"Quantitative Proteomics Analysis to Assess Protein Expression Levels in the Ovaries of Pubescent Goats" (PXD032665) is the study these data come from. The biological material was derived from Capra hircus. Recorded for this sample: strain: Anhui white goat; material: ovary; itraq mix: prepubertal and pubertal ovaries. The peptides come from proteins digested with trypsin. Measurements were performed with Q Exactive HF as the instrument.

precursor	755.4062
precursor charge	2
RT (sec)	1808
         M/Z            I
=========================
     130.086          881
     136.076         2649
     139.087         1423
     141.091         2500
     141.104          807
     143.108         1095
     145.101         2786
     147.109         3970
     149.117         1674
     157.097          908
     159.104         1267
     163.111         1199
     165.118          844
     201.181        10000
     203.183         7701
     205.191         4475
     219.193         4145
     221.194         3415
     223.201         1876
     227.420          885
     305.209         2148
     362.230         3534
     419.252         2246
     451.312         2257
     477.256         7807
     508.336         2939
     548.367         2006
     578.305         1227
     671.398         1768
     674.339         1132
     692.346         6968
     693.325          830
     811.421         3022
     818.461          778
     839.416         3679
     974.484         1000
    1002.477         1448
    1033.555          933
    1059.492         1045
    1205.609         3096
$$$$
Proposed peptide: [iTRAQ8plex]-GDTNFYGK[iTRAQ8plex] 99%
Calculated monoisotopic mass: 1508.8085 Da
Precursor error: -7.0 ppm
Bond coverage: 7 of 7
Ion assignments: y1 (451.31), y2 (508.34), y3 (671.40), y4 (818.46), y6 (1033.56), b1 (362.23), b2 (477.26), b3 (578.31), b4 (692.35), b5 (839.42), b6 (1002.48), b7 (1059.49), b4-H2O (674.34), a5 (811.42), a6 (974.48), imm(Y) (136.08), intact tag (305.21)